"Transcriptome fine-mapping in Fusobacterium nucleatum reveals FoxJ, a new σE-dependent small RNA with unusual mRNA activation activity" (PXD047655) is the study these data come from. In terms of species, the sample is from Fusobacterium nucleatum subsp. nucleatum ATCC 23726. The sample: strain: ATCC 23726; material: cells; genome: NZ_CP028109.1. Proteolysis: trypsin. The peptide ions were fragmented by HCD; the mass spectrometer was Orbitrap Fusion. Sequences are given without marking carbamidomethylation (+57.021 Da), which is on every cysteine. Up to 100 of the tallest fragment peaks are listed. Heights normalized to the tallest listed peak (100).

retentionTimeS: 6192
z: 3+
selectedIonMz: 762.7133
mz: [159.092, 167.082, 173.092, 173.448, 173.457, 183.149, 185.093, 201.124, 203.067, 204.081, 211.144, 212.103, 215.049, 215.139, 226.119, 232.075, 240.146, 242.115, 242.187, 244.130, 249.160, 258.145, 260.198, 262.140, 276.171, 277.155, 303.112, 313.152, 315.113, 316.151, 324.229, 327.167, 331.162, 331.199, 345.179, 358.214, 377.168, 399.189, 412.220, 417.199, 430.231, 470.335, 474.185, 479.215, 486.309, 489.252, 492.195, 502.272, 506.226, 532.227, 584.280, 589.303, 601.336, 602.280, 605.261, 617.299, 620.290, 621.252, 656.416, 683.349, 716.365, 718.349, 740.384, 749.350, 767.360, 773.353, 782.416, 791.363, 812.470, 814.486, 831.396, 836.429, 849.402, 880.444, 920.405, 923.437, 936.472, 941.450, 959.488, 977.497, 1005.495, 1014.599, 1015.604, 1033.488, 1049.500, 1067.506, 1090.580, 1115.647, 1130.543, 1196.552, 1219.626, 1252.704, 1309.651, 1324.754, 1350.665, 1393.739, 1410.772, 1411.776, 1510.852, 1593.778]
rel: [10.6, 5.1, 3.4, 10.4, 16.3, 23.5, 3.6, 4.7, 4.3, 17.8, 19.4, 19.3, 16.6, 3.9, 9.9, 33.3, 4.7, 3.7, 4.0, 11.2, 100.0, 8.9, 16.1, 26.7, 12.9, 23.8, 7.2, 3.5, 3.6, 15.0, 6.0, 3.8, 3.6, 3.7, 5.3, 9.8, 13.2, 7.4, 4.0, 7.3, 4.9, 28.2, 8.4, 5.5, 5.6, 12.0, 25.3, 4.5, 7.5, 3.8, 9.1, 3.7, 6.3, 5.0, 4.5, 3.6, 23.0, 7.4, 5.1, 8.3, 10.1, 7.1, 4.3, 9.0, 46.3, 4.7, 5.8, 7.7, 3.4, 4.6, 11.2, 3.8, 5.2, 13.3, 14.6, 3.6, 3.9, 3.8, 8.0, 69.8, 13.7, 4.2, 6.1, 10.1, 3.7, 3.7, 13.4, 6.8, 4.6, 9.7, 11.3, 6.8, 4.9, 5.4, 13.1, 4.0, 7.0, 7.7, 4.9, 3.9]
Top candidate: YLSDLTDKMELPIFKDDDK, 0.99
Precursor error: +1.9 ppm; Matched intensity: 58%; Cleavages seen: 13 of 18; Species: Fusobacterium nucleatum; Residues the ladder does not order: Y1-L2, S3-D4, L5-T6, D7-K8, D18-K19
Fragment ions:
- 183.15: int. LP-CO
- 201.12: int. LS
- 203.07: int. SD
- 211.14: int. LP
- 215.14: int. LT
- 244.13: y2-H2O
- 249.16: a2
- 262.14: y2
- 276.17: int. FK
- 277.16: b2
- 316.15: int. LSD
- 324.23: int. LPI
- 327.17: int. TDK-H2O
- 345.18: int. TDK
- 358.21: int. PIF
- 377.17: y3
- 417.20: int. SDLT
- 474.19: y4-H2O
- 479.22: b4
- 486.31: int. PIFK
- 489.25: y8++
- 492.20: y4
- 502.27: int. KMEL
- 506.23: int. FKDD
- 601.34: int. PIFKD
- 602.28: y5-H2O
- 620.29: y5
- 716.37: int. PIFKDD
- 749.35: y6-H2O
- 767.36: y6
- 880.44: y7
- 936.47: b8
- 959.49: y8-H2O
- 977.50: y8
- 1005.50: y17++
- 1049.50: b9-H2O
- 1067.51: b9
- 1090.58: y9
- 1196.55: b10
- 1219.63: y10
- 1350.67: y11
- 1593.78: y13
Likely co-fragmented peptide: ACATTGVIVSAHTSLGTWPILK (3+, m/z 761.74): b2 232.08, y2 260.20, b3 303.11, y4 470.34, y5 656.42, y7 814.49, y9 1014.60, y10 1115.65, y11 1252.70, y13 1410.77